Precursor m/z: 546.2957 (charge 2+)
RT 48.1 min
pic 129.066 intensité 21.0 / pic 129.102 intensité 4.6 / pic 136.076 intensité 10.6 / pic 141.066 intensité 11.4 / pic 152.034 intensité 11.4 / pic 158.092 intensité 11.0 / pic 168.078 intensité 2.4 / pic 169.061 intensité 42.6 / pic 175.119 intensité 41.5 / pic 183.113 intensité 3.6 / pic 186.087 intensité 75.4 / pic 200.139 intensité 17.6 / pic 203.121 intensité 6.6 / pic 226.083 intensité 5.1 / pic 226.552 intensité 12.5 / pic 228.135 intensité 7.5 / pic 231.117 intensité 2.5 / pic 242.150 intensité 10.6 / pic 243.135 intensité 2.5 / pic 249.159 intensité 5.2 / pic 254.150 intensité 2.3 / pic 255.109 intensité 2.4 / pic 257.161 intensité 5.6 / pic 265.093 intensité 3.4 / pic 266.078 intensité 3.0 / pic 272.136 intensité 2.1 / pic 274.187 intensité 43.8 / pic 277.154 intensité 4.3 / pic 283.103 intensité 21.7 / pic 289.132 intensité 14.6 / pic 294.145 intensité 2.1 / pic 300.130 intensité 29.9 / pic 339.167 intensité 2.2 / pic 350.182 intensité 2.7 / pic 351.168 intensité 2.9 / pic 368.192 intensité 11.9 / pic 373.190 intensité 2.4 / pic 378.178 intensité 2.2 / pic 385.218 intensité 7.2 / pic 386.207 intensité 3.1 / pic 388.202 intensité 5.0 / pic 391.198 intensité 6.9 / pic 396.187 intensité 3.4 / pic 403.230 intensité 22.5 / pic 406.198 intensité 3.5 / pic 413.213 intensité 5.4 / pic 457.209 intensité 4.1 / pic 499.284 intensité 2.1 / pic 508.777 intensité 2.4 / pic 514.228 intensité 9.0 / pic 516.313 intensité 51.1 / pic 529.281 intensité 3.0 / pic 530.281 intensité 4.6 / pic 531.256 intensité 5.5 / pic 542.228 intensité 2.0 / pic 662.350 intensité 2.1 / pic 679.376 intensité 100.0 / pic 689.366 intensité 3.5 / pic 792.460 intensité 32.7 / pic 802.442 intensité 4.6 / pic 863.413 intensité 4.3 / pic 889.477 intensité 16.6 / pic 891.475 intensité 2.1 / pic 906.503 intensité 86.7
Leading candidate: GQNLYIEVR [confident]
Molecular formula: C48H78N14O15; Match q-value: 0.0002; Source protein: Uncharacterized protein (Ferpe_1343, H9UD27)
Peak assignments: 679.38 -> y5 | 906.50 -> y7 | 186.09 -> b2 | 516.31 -> y4 | 274.19 -> y2 | 169.06 -> b2-17 | 175.12 -> y1 | 792.46 -> y6 | 300.13 -> b3 | 403.23 -> y3 | 283.10 -> b3-17 | 200.14 -> internal NL-28 | 889.48 -> y7-17 | 158.09 -> a2 | 136.08 -> immonium Y | 228.14 -> internal NL | 385.22 -> y3-18 | 391.20 -> internal NLY | 257.16 -> y2-17 | 413.21 -> b4 | 249.16 -> internal LY-28 | 277.15 -> internal LY | 406.20 -> internal YIE | 689.37 -> b6 | 396.19 -> b4-17 | 386.21 -> y3-17 | 243.14 -> internal IE | 168.08 -> b2-18 | 508.78 -> y8-18^2+ | 499.28 -> y4-17 | 662.35 -> y5-17 | 272.14 -> a3

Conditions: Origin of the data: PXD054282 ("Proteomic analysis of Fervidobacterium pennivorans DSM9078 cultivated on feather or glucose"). In terms of species, the sample is from Fervidobacterium pennivorans DSM 9078. Conditions of this sample: strain: DSM 9078; genome: CP003260. Cleavage enzyme: trypsin. Instrument | Orbitrap Exploris 480.